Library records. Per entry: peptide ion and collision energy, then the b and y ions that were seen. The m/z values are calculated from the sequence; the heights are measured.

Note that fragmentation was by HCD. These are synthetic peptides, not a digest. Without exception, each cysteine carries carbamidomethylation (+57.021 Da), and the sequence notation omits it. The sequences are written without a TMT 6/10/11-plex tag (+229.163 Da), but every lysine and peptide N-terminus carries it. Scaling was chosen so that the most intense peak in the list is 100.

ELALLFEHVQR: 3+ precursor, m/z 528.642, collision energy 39
928.500 (7) <y7>
916.570 (3) <b6>
815.416 (28) <y6>
769.502 (29) <b5>
668.347 (24) <y5>
656.418 (74) <b4>
543.334 (100) <b3>
539.305 (34) <y4>
472.297 (37) <b2>
408.212 (3) <y6++>
402.246 (27) <y3>
359.213 (17) <b1>
334.677 (3) <y5++>
303.178 (16) <y2>
270.156 (22) <y4++>
175.119 (18) <y1>

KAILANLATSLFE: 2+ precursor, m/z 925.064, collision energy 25
1354.882 (4) <b9>
1253.835 (9) <b8>
1182.797 (6) <b7>
1069.713 (4) <b6>
955.670 (4) <b5>
884.633 (6) <b4>
851.537 (87) <b12++>
778.003 (100) <b11++>
771.549 (6) <b3>
721.461 (83) <b10++>
677.945 (66) <b9++>
667.330 (4) <y6>
658.465 (2) <b2>
627.421 (45) <b8++>
596.293 (6) <y5>
591.902 (19) <b7++>
587.428 (4) <b1>
535.360 (4) <b6++>
495.245 (4) <y4>
408.213 (4) <y3>
295.129 (13) <y2>

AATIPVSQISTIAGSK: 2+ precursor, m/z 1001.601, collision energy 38
1416.826 (33) <y12>
1220.705 (10) <y10>
1110.672 (5) <b9>
1005.614 (8) <y8>
997.588 (5) <b8>
892.530 (24) <y7>
869.529 (3) <b7>
805.498 (11) <y6>
782.497 (8) <b6>
704.450 (9) <y5>
683.429 (3) <b5>
591.366 (31) <y4>
586.376 (64) <b4>
520.329 (26) <y3>
473.292 (100) <b3>
463.308 (8) <y2>
376.276 (13) <y1>
372.244 (27) <b2>
301.207 (19) <b1>

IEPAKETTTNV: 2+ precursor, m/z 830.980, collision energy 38
1318.705 (22) <y10>
1227.735 (3) <b7>
1189.663 (46) <y9>
1092.610 (5) <y8>
1021.573 (7) <y7>
772.440 (59) <b10++>
715.419 (25) <b9++>
664.895 (30) <b8++>
640.387 (8) <b4>
614.371 (29) <b7++>
569.350 (5) <b3>
563.847 (36) <b6++>
499.326 (14) <b5++>
472.297 (100) <b2>
343.254 (72) <b1>
333.177 (3) <y3>
232.129 (8) <y2>

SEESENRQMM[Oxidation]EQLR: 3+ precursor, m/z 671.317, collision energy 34
798.845 (25) <b11++>
791.362 (75) <b5>
662.319 (25) <b4>
660.806 (50) <b9++>
611.295 (100) <y9++>
575.287 (50) <b3>
531.257 (50) <b7++>
446.245 (25) <b2>
416.262 (50) <y3>
175.119 (75) <y1>

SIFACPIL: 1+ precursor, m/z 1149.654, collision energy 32
1018.559 (25) <b7>
905.475 (7) <b6>
808.422 (100) <b5>
648.392 (75) <b4>
577.355 (56) <b3>
502.269 (10) <y4>
430.286 (35) <b2>
342.239 (8) <y3>
317.202 (21) <b1>